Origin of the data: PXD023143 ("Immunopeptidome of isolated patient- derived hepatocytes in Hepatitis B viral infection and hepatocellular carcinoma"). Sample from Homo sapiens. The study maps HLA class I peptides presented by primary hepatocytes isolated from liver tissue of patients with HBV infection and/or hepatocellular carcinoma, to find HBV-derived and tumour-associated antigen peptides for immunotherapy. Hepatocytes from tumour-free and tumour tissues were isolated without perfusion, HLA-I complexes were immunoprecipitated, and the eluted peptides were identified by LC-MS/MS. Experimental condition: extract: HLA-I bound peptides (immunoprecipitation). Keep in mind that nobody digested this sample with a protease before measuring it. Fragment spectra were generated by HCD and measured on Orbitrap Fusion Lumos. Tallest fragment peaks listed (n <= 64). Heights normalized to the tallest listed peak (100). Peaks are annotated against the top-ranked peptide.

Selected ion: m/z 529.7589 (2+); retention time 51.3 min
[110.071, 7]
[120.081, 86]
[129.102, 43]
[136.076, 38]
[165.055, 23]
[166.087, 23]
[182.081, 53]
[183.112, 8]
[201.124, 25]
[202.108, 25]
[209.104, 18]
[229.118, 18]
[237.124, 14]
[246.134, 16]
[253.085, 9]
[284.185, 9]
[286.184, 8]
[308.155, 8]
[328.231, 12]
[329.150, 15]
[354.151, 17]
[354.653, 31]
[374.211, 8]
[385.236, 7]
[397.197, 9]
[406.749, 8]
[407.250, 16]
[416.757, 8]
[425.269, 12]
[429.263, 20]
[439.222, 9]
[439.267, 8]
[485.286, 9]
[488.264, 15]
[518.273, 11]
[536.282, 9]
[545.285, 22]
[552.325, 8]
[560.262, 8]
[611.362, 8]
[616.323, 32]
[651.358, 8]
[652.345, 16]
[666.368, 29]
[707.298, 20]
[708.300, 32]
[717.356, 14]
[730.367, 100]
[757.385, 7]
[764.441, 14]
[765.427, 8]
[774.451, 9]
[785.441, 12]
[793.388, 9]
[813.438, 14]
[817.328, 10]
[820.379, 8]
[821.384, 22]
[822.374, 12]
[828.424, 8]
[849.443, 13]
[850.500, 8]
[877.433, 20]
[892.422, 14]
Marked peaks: 120.081: F immonium; 136.076: Y immonium; 182.081: y1; 329.150: y2; 439.222: b8++; 488.264: b4; 545.285: b5; 552.325: b6-CH4SO; 616.323: b6; 666.368: b7-CH4SO; 730.367: b7; 813.438: b8-CH4SO; 849.443: a8; 877.433: b8
Top candidate: RM(+15.99)IAGANFY, 99%
Calculated mass: 1057.5015 Da | Mass error: +1.6 ppm | Share of listed intensity explained: 40% | Cleavages seen: 5 of 8 | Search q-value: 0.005 | From protein: Bifunctional 3'-phosphoadenosine 5'-phosphosulfate synthase 2 (PAPSS2, O95340) | Taxon: Homo sapiens | Measured neutral mass: 1057.503 Da | Order not fixed by the main ion series: R1-A4